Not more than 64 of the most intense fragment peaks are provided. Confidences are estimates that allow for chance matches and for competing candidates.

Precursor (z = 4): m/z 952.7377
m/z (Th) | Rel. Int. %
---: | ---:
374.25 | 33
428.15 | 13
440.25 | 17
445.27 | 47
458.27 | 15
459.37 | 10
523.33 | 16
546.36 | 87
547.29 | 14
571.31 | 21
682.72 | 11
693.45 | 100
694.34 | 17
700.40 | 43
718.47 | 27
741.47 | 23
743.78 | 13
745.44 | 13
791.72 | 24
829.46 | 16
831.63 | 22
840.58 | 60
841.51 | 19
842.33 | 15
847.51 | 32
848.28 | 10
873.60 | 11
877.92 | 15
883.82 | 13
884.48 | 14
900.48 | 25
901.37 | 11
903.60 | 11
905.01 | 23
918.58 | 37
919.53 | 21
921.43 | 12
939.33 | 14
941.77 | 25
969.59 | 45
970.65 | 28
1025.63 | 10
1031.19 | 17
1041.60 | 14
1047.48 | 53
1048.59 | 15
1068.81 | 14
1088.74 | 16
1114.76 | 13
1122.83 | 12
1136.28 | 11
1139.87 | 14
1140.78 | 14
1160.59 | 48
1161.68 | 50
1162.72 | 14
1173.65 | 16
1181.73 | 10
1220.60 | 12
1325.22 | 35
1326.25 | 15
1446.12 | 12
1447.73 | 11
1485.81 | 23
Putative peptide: SAVMESIEAEIPLVVC[Carbamidomethyl]ITEGVPVKDTAEFFTAAQR (90%)
Elemental formula: C168H271N41O55S2
Calculated monoisotopic mass: 3806.9111 Da
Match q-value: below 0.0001
Organism: Cutibacterium granulosum
Neutral mass: 3806.922 Da
What each peak is: 693.45 y6, 546.36 y5, 840.58 y7, 1047.48 b10, 1160.59 b11, 445.27 y4, 969.59 y8, 700.40 b7-18, 918.58 b9, 374.25 y3, 847.51 b8, 970.65 y8+i, 718.47 b7, 900.48 b9-18, 919.53 b9+i, 841.51 y7+i, 1031.19 y28(3+), 694.34 y6+i, 829.46 b8-18, 1048.59 b10+i, 1140.78 y31(3+), 1068.81 y29(3+), 547.29 y5+i, 883.82 y24(3+), 1114.76 b21(2+), 921.43 y25(3+) or b17(2+), 1446.12 y26(2+), 901.37 b9-18+i

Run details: Species of origin: Cutibacterium granulosum DSM 20700. Cleavage enzyme: trypsin. Note that the data were acquired on Orbitrap Fusion Lumos with CID fragmentation. Fragment masses are of low resolution, good to about 0.5 m/z.